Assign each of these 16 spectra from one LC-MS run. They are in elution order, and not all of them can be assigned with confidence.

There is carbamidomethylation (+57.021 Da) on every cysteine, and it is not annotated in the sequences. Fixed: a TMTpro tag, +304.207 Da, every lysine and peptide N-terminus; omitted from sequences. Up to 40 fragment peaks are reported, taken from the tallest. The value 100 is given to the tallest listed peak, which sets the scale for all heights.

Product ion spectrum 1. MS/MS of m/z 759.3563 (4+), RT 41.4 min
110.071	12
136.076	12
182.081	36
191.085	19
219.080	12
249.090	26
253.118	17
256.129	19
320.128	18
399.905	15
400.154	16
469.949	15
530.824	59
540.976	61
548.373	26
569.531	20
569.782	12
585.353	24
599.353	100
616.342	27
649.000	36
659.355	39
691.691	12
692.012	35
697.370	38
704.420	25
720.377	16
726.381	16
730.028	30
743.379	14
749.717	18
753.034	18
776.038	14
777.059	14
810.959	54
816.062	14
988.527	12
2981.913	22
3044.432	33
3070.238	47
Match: DKAHHPLSGS(ph)PEENSSTATM(ox)AY (75%); or DKAHHPLS(ph)GSPEENSSTATM(ox)AY (15%)
These differ only in where the modification sits.
Species: Mus musculus
Fragment matches (top candidate): 182.08 y(1); 253.12 y(2); 400.15 y(3); 530.82 b(4)^2; 599.35 b(5)^2; 399.91 b(5)^3; 704.42 b(7)^2; 469.95 b(7)^3; 649.00 b(12)^3; 692.01 b(13)^3; 730.03 b(14)^3; 810.96 b(10)-98^2; 988.53 b(13)-98^2; 191.09 M(ox)A-28 internal; 219.08 M(ox)A internal; 249.09 TM(ox) internal; 320.13 ATM(ox) internal; 110.07 Imm-H; 136.08 Imm-Y

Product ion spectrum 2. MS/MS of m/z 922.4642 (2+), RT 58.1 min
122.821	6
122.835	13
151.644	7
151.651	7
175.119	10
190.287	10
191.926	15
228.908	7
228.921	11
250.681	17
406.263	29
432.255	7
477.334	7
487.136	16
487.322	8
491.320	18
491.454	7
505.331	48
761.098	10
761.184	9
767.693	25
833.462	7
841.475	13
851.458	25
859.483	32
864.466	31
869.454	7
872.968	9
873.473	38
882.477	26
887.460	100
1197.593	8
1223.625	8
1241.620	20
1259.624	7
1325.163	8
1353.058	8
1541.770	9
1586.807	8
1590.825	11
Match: TVPSTS(ph)PPSSSGLSR (70%); or TVPS(ph)TSPPSSSGLSR (10%)
These differ only in where the modification sits.
Fragment matches (top candidate): 175.12 y(1); 432.26 y(4); 887.46 y(9); 406.26 b(1); 505.33 b(2); 869.45 y(9)-18; 1241.62 y(13)-98; 487.32 b(2)-18; 859.48 b(6)-98; 477.33 a(2); 873.47 p-98^2

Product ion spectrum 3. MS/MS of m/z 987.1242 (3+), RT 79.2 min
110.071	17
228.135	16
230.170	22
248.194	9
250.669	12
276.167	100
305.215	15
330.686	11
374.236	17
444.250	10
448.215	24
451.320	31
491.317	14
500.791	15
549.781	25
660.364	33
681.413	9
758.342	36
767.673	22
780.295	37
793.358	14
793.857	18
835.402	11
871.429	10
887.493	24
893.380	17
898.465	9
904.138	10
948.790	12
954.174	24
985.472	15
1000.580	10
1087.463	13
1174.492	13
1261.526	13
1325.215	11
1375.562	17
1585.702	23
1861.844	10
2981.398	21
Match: ST(ph)GQLNLSTSPINSSGHLGCN(deam)GDTR via the M+1 peak (90%)
PTMs: phosphorylation on T2 and deamidation on N21 | Theoretical neutral mass: 2957.3511 Da | Backbone bonds with an ion: 12 of 24 | Species: Mus musculus
Fragment matches: 276.17 y(2); 448.22 y(4); 780.30 y(7); 893.38 y(8); 1087.46 y(10); 1174.49 y(11); 1261.53 y(12); 1375.56 y(13); 1585.70 y(15); 793.36 y(15)^2; 758.34 b(4); 871.43 b(5); 985.47 b(6); 660.36 b(4)-98; 887.49 b(6)-98; 1000.58 b(7)-98; 228.14 LN internal; 110.07 Imm-H; 305.22 intact tag; 793.86 y(15)^2 13C

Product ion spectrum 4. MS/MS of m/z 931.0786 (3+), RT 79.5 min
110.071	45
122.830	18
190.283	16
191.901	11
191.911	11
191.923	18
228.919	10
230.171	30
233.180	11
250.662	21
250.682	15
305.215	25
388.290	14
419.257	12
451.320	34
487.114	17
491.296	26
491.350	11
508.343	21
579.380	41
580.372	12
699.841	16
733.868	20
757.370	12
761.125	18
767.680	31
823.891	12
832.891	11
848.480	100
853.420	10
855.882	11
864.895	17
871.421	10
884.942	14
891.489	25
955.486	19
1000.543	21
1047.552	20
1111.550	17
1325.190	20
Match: NFM(ox)LESS(ph)PAHCST(ph)PGDAGK via the M+1 peak (40%); or NFM(ox)LESS(ph)PAHCS(ph)TPGDAGK via the M+1 peak (20%); or NFM(ox)LES(ph)SPAHCST(ph)PGDAGK via the M+1 peak (10%); or NFM(ox)LESSPAHCS(ph)T(ph)PGDAGK via the M+1 peak (10%)
These differ only in where the modification sits.
Fragment matches (top candidate): 451.32 y(1); 508.34 y(2); 579.38 y(3); 848.48 y(6); 419.26 b(1); 955.49 b(5); 891.49 b(5)-64; 1111.55 b(7)-98; 110.07 Imm-H; 305.22 intact tag

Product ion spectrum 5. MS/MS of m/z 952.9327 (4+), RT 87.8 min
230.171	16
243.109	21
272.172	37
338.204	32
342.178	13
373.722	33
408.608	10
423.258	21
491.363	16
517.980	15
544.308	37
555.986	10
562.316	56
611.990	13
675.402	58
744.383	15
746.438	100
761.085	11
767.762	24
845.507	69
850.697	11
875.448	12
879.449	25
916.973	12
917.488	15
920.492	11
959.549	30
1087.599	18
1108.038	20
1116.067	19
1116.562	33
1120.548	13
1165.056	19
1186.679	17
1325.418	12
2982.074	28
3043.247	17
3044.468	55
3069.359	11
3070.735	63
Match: EQLAVNQVNS(ph)ES(ph)DS(ph)DSEES(ph)KKPR (30%); or EQLAVNQVNS(ph)ES(ph)DSDS(ph)EES(ph)KKPR (30%); or EQLAVNQVNS(ph)ES(ph)DS(ph)DS(ph)EESKKPR (25%)
These differ only in where the modification sits.
Species: Mus musculus
Fragment matches (top candidate): 272.17 y(2); 562.32 b(2); 675.40 b(3); 746.44 b(4); 845.51 b(5); 959.55 b(6); 1087.60 b(7); 1186.68 b(8); 916.97 y(10)-98^2; 544.31 b(2)-18; 243.11 NQ internal; 342.18 VNQ internal

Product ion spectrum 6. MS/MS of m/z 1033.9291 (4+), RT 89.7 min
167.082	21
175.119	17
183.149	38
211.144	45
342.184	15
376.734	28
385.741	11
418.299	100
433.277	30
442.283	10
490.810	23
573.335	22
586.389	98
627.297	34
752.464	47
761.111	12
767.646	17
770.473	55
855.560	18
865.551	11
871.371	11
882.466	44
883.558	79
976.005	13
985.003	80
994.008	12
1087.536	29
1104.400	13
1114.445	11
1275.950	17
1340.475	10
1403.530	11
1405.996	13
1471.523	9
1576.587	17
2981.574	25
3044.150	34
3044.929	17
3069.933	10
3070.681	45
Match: LPAPSLPLMMEGNGN(deam)GHEHCS(ph)DCENEEDNSHNR (60%); or LPAPSLPLMMEGN(deam)GNGHEHCS(ph)DCENEEDNSHNR (30%)
Species: Mus musculus
Fragment matches (top candidate): 175.12 y(1); 627.30 y(5); 871.37 y(7); 1114.45 y(9); 1403.53 y(11); 418.30 b(1); 586.39 b(3); 770.47 b(5); 883.56 b(6); 1104.40 y(18)-98^2; 1275.95 y(22)-98^2; 1340.48 y(23)-98^2; 1406.00 y(24)-98^2; 1471.52 y(25)-98^2; 1576.59 y(27)-98^2; 752.46 b(5)-18; 865.55 b(6)-18; 855.56 a(6); 183.15 LP-28 internal; 211.14 LP internal; 342.18 PLM internal

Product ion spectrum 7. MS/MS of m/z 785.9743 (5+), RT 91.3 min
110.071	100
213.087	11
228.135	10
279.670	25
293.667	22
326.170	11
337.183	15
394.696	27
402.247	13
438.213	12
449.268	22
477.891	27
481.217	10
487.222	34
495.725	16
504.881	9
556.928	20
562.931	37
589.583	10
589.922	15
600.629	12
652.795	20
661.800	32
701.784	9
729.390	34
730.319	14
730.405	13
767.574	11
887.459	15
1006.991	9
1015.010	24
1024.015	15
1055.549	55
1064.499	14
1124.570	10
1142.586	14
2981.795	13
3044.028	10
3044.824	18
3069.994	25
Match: SGHSDS(ph)N(deam)GFAGHINLPDLVQQSHSPAGTPTEGLGR (90%)
PTMs: phosphorylation on S6 and deamidation on N7 | Theoretical neutral mass: 3924.8353 Da | Backbone bonds with an ion: 12 of 34 | Species: Mus musculus
Fragment matches: 402.25 y(4); 729.39 y(7); 887.46 y(9); 1055.55 y(11); 1142.59 y(12); 1024.02 y(20)^2; 449.27 b(2); 293.67 b(3)^2; 337.18 b(4)^2; 394.70 b(5)^2; 701.78 b(11)^2; 589.58 b(14)^3; 1124.57 y(12)-18; 1015.01 y(20)-18^2; 652.80 b(11)-98^2; 213.09 PD internal; 228.14 IN internal; 326.17 LPD internal; 481.22 QQSH internal; 110.07 Imm-H; 589.92 b(14)^3 13C

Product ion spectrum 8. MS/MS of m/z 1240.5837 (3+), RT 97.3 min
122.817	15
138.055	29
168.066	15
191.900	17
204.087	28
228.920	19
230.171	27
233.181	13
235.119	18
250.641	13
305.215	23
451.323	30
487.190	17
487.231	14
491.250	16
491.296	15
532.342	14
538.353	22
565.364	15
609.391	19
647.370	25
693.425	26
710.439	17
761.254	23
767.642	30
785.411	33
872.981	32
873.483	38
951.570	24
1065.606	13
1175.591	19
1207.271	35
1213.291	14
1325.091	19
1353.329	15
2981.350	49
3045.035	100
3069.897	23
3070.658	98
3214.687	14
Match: NLDS(ph)S(ph)PETSSSMSSVPHSSSIANLQTASK via the M+2 peak (15%); or NLDSS(ph)PETSS(ph)SMSSVPHSSSIANLQTASK via the M+2 peak (10%); or NLDSS(ph)PETSSS(ph)MSSVPHSSSIANLQTASK via the M+2 peak (10%); or NLDSS(ph)PETS(ph)SSMSSVPHSSSIANLQTASK via the M+2 peak (10%)
These differ only in where the modification sits.
Fragment matches (top candidate): 451.32 y(1); 538.35 y(2); 609.39 y(3); 710.44 y(4); 872.98 y(14)^2; 532.34 b(2); 647.37 b(3); 305.22 intact tag; 873.48 y(14)^2 13C

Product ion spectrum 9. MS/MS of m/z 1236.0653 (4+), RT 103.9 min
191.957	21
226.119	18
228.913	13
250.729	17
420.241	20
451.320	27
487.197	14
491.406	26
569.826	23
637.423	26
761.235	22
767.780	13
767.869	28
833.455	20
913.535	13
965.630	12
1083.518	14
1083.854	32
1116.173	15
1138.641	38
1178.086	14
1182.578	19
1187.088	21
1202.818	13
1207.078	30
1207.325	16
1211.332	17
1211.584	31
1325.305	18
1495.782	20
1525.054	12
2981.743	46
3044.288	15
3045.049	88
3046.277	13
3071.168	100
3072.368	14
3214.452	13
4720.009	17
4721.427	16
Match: DLKGPSSQEDESGGLEDS(ph)PDRGACST(ph)PEMPQFESVK via the M+2 peak (35%); or DLKGPSSQEDESGGLEDS(ph)PDRGACS(ph)TPEMPQFESVK via the M+2 peak (15%); or DLKGPSSQEDES(ph)GGLEDS(ph)PDRGACSTPEMPQFESVK via the M+2 peak (10%); or DLKGPSSQEDES(ph)GGLEDSPDRGACST(ph)PEMPQFESVK via the M+2 peak (10%)
These differ only in where the modification sits.
Fragment matches (top candidate): 451.32 y(1); 637.42 y(3); 913.54 y(5); 1138.64 y(7); 569.83 y(7)^2; 1495.78 y(10); 420.24 b(1); 965.63 b(3); 833.46 b(10)^2

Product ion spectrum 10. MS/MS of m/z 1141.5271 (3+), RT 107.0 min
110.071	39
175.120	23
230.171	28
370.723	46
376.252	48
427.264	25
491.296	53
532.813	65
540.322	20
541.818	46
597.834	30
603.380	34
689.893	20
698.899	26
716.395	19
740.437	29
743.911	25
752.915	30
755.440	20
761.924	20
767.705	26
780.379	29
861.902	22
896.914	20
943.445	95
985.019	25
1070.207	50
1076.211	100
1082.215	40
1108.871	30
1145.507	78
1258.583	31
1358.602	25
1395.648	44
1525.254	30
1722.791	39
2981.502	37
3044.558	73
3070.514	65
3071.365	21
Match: ASS(ph)KN(deam)DLQS(ph)PTEHISDYGFGGVMGR (90%)
PTMs: phosphorylation on S3, deamidation on N5 and phosphorylation on S9 | Theoretical neutral mass: 3421.5548 Da | Backbone bonds with an ion: 8 of 24 | Species: Mus musculus
Fragment matches: 175.12 y(1); 780.38 y(8); 943.45 y(9); 1145.51 y(11); 1258.58 y(12); 1395.65 y(13); 1722.79 y(16); 861.90 y(16)^2; 376.25 b(1); 540.32 b(5)-98^2; 597.83 b(6)-98^2; 1108.87 p-98^3; 110.07 Imm-H

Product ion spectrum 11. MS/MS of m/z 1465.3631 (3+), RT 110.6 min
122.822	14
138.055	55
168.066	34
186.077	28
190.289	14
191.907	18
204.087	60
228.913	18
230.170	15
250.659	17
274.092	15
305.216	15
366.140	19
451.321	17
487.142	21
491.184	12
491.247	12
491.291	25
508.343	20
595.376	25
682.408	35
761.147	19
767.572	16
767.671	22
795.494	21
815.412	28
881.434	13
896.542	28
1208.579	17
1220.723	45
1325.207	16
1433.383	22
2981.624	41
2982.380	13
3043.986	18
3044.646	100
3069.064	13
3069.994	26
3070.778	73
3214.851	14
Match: STSEN(deam)KEEDMLSGT(ph)EADAGCGLSDPNLTLSSGK (60%); or STS(ph)ENKEEDMLSGTEADAGCGLSDPNLTLSSGK via the M+1 peak (5%); or S(ph)TSENKEEDMLSGTEADAGCGLSDPNLTLSSGK via the M+1 peak (5%); or ST(ph)SENKEEDMLSGTEADAGCGLSDPNLTLSSGK via the M+1 peak (5%)
Fragment matches (top candidate): 451.32 y(1); 508.34 y(2); 595.38 y(3); 682.41 y(4); 795.49 y(5); 896.54 y(6); 1220.72 y(9); 815.41 b(9)^2; 1208.58 b(17)-98^2; 305.22 intact tag

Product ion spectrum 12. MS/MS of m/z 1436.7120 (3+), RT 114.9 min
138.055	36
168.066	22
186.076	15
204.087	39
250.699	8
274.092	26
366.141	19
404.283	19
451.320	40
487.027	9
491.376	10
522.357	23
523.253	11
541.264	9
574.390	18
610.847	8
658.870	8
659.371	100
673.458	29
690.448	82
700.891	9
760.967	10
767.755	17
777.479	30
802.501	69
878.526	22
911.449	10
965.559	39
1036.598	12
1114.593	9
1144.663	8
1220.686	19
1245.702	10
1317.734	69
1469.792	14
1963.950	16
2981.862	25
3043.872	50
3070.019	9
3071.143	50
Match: VGIVEPSSATSGDSDDAAPSSSSILSST(ph)PPSASTSPAAK via the M+1 peak (25%); or VGIVEPSSATSGDSDDAAPSSSSILS(ph)STPPSASTSPAAK via the M+1 peak (20%); or VGIVEPSSATSGDSDDAAPSSSSILSS(ph)TPPSASTSPAAK via the M+1 peak (10%); or VGIVEPSSATSGDSDDAAPSSSS(ph)ILSSTPPSASTSPAAK via the M+1 peak (5%)
These differ only in where the modification sits.
Fragment matches (top candidate): 451.32 y(1); 522.36 y(2); 690.45 y(4); 777.48 y(5); 878.53 y(6); 965.56 y(7); 1036.60 y(8); 1220.69 y(10); 610.85 y(10)^2; 1317.73 y(11); 659.37 y(11)^2; 404.28 b(1); 574.39 b(3); 673.46 b(4); 802.50 b(5); 1144.66 b(9); 1245.70 b(10); 1963.95 b(18); 700.89 y(12)-98^2; 541.26 PPSAST internal

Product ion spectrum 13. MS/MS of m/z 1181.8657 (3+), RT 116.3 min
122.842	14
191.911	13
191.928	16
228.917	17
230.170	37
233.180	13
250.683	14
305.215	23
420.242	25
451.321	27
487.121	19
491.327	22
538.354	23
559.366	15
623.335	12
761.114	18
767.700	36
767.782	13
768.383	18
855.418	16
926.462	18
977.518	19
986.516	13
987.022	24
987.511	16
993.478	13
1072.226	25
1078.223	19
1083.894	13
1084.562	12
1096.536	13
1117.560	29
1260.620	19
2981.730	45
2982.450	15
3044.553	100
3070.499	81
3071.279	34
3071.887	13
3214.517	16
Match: DYNASAS(ph)TIS(ph)PPSS(ph)MEEDKFSK (20%); or DYNASAS(ph)TIS(ph)PPS(ph)SMEEDKFSK (20%); or DYNASAST(ph)IS(ph)PPSS(ph)MEEDKFSK (20%); or DYNASAST(ph)IS(ph)PPS(ph)SMEEDKFSK (20%)
These differ only in where the modification sits.
Species: Mus musculus
Fragment matches (top candidate): 451.32 y(1); 538.35 y(2); 559.37 y(4)^2; 420.24 b(1); 768.38 b(4); 855.42 b(5); 926.46 b(6); 986.52 y(12)-98^2; 305.22 intact tag; 987.02 y(12)-98^2 13C

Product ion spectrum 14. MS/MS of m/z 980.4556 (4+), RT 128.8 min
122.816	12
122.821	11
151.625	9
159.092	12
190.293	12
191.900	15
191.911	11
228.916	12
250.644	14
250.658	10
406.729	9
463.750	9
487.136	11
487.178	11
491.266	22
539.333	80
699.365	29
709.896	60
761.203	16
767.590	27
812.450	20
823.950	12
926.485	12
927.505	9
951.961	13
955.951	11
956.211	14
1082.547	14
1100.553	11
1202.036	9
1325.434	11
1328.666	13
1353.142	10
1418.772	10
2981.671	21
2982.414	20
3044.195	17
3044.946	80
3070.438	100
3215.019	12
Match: SGSYLNSSIN(deam)S(ph)AWS(ph)EHSLDPEDIRDELK (75%); or SGSYLNSSINS(ph)AWS(ph)EHSLDPEDIRDELK via the M+1 peak (5%)
Either deamidation, or the instrument picked a heavier isotope.
Fragment matches (top candidate): 539.33 y(6)^2; 1418.77 y(9); 709.90 y(9)^2; 823.95 y(11)^2; 699.37 b(4); 812.45 b(5); 926.49 b(6); 1100.55 b(8); 1328.67 b(10); 1082.55 b(8)-18; 1202.04 b(19)-98^2; 955.95 p-98^4; 159.09 Imm-W; 956.21 p-98^4 13C

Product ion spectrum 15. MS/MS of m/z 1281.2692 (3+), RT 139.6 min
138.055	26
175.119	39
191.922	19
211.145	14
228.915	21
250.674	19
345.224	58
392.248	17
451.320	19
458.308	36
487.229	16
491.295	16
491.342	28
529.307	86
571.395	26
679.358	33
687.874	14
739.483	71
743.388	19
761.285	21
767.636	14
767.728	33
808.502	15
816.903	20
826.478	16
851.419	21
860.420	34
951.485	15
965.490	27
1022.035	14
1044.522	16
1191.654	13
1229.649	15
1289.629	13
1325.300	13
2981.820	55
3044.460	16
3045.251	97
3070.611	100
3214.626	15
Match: SHPSLSTTNQQM(ox)SPIIQS(ph)VGS(ph)TSSS(ph)PALLGIR (40%); or SHPSLSTTNQQM(ox)SPIIQSVGS(ph)T(ph)SSS(ph)PALLGIR (30%); or SHPSLSTTNQQM(ox)SPIIQS(ph)VGST(ph)SSS(ph)PALLGIR (25%)
These differ only in where the modification sits.
Species: Mus musculus
Fragment matches (top candidate): 175.12 y(1); 345.22 y(3); 458.31 y(4); 571.40 y(5); 739.48 y(7); 392.25 b(1); 529.31 b(2); 826.48 b(5); 1229.65 b(9); 679.36 b(10)^2; 743.39 b(11)^2; 816.90 b(12)^2; 860.42 b(13)^2; 965.49 b(15)^2; 1022.04 b(16)^2; 808.50 y(8)-98; 851.42 b(13)-18^2; 211.15 PI internal

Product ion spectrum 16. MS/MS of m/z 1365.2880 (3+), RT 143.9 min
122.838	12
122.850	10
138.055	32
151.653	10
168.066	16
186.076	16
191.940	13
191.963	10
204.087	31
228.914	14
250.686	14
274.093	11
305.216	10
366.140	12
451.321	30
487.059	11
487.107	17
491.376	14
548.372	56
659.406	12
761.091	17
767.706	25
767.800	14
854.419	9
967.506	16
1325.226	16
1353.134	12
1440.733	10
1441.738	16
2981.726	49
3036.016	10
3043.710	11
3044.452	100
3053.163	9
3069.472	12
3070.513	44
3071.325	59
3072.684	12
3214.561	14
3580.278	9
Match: SEGFELY(ph)NNSAQN(deam)GSPESPQMPWTEYSEPK via the M+1 peak (15%); or SEGFELYNNSAQNGS(ph)PESPQMPWTEYSEPK via the M+2 peak (10%); or SEGFELYNNSAQNGSPES(ph)PQMPWTEYSEPK via the M+2 peak (10%); or SEGFELY(ph)NNSAQNGSPESPQMPWTEYSEPK via the M+2 peak (10%)
Fragment matches (top candidate): 451.32 y(1); 548.37 y(2); 1440.73 y(9); 854.42 b(5); 967.51 b(6); 659.41 y(3)-18; 305.22 intact tag; 1441.74 y(9) 13C

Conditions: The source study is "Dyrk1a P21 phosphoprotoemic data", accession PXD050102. Material from Mus musculus was analysed. Sample conditions: material: whole brain; time: postnatal day 21; extract: phosphopeptide immunoaffinity enrichment. Proteins were proteolysed with trypsin. Measured on Orbitrap Fusion (HCD).